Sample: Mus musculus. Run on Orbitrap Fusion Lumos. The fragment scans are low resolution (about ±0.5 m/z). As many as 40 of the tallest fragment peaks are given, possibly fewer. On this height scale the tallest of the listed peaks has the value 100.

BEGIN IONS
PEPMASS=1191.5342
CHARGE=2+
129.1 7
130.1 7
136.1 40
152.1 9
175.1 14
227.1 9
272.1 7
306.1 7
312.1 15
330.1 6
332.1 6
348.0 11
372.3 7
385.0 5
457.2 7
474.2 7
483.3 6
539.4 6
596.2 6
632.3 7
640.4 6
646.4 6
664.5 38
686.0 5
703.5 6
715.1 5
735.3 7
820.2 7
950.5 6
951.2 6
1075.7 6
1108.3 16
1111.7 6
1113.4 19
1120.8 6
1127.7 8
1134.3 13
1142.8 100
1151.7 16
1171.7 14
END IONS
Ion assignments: none made
Shortlist: no reliable match
Measured neutral mass: 2381.054 Da